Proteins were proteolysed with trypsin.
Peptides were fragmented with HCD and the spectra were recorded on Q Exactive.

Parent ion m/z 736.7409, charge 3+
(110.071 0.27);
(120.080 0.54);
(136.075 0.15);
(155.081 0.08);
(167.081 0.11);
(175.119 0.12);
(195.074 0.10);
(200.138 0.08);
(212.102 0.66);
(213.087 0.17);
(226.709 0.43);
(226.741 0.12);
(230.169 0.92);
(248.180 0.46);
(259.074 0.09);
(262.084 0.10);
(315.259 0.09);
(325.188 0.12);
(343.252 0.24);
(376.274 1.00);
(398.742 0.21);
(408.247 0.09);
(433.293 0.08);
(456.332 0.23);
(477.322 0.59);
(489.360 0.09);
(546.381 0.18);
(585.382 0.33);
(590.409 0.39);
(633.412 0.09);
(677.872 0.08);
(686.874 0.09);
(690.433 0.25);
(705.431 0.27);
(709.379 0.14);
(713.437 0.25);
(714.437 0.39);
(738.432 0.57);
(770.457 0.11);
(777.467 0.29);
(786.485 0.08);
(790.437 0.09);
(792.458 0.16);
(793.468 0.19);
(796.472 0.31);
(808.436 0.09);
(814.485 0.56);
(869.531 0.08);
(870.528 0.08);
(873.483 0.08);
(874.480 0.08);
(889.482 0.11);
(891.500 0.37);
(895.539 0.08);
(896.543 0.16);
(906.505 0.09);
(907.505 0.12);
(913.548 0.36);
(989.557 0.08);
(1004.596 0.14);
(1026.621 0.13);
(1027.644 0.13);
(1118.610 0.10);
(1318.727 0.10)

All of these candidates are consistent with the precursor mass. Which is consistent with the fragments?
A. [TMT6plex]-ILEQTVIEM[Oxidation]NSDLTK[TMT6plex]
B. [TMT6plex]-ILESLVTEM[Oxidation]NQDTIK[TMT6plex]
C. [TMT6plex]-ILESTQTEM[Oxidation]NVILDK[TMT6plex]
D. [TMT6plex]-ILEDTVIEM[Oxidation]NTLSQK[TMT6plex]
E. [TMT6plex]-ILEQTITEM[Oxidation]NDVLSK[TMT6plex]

Answer: A ([TMT6plex]-ILEQTVIEM[Oxidation]NSDLTK[TMT6plex]). Ion matches (b and y): 13 for A, 7 for B, 4 for C, 4 for D and 6 for E.

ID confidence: 99%
Peaks accounted for: 230.169 tag ion, 262.084 internal M[Oxidation]N, 315.259 a1+, 343.252 b1+, 376.274 y1+, 456.332 b2+, 477.322 y2+, 585.382 b3+, 590.409 y3+, 705.431 y4+, 713.437 b4+, 786.485 a5+, 792.458 y5+, 796.472 b5-H2O+, 814.485 b5+, 889.482 y6-NH3+, 895.539 b6-H2O+, 906.505 y6+, 913.548 b6+, 1026.621 b7+